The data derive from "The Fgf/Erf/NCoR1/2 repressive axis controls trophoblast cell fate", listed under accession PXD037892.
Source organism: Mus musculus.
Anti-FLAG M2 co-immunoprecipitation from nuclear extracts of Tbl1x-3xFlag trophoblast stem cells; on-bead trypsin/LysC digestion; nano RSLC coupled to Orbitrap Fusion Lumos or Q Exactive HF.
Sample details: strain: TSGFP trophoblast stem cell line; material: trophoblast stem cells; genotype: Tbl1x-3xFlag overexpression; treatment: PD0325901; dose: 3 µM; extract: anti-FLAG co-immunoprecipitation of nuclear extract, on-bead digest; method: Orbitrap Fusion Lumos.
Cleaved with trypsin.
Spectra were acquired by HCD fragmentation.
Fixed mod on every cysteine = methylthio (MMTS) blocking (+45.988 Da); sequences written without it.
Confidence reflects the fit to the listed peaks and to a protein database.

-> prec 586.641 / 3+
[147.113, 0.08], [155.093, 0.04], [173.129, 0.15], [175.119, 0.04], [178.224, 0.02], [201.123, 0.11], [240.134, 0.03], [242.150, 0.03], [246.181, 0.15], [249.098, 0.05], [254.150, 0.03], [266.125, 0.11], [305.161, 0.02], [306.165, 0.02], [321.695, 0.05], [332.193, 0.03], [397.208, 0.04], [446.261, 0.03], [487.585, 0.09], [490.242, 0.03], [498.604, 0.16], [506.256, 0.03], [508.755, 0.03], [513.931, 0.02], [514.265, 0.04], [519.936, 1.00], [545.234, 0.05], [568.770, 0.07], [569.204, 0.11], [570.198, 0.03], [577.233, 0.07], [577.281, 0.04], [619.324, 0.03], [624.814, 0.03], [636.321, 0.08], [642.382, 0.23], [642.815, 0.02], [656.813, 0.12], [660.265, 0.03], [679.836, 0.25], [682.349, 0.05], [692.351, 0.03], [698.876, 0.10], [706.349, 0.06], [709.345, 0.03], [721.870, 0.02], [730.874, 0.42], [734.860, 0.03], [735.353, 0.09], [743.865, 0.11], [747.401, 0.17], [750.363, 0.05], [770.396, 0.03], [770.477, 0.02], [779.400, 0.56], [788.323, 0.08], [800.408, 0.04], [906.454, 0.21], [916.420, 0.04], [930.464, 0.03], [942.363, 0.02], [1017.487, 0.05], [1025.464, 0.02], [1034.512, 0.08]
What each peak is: 519.936 -> y15³⁺, 779.400 -> y15²⁺, 730.874 -> y14²⁺, 642.382 -> y6, 747.401 -> y15-CH4SO²⁺, 173.129 -> a2, 246.181 -> y2, 201.123 -> b2, 698.876 -> y14-CH4SO²⁺, 487.585 -> y14³⁺, 147.113 -> y1, 321.695 -> y6²⁺, 682.349 -> y13²⁺, 397.208 -> int(PVAE), 446.261 -> y4, 770.396 -> y15-H2O²⁺, 692.351 -> b14²⁺, 721.870 -> y14-H2O²⁺, 770.477 -> y7
Sequences that fit:
#1 VTPPSSM(ox)GSQKPVAEVK | 99%
PTMs: oxidation on M7; Calculated monoisotopic mass: 1756.9029 Da; Share of listed intensity explained: 56%; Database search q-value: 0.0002; Protein: Probable helicase senataxin (Setx, A2AKX3); Taxon: Mus musculus; Stretches of unproven order: V1-T2, S5-Q10, P12-V13